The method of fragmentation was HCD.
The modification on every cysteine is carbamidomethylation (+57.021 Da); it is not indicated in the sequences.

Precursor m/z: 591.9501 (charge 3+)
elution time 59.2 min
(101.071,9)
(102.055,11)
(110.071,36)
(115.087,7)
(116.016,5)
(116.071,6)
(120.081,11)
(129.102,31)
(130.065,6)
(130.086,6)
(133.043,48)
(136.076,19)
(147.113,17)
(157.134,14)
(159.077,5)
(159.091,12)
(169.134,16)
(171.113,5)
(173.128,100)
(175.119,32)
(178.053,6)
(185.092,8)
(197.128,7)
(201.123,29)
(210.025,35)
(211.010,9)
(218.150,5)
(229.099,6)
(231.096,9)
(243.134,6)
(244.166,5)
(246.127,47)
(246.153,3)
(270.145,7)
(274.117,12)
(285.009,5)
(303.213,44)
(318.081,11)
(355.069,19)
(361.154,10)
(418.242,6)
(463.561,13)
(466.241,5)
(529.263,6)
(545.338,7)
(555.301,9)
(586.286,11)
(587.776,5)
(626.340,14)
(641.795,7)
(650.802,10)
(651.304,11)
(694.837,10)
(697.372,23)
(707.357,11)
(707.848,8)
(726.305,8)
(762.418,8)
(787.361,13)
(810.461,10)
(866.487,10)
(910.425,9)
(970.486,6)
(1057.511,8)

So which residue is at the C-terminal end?
Arginine, symbol R.

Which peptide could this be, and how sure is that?
SLCIENSCIAAHDKR
Reliability: 0.99

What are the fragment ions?
immonium E at 102.055, immonium H at 110.071, immonium C(cam) at 133.043, a2 at 173.128, y1 at 175.119, b2 at 201.123, internal IE at 243.134, y2 at 303.213, b3 at 361.154, y3 at 418.242, y9^2 at 529.263, y4 at 555.301, y10^2 at 586.286, y5 at 626.340, y11-H2O^2 at 641.795, y11^2 at 650.802, y11^2 13C at 651.304, y6 at 697.372, y12^2 at 707.357, y13^2 at 787.361, y7 at 810.461, y8 at 970.486, y9 at 1057.511

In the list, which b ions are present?
b2 and b3.

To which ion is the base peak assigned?
The ion at m/z 173.128 is a2, corresponding to the first 2 residues (SL), charge 1+, minus CO.

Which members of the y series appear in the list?
y1, y2, y3, y4, y5, y6, y7, y8, y9, y10, y11, y12 and y13.

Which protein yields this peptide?
Transforming growth factor-beta-induced protein ig-h3 (TGFBI, Q15582), residues 471 to 485.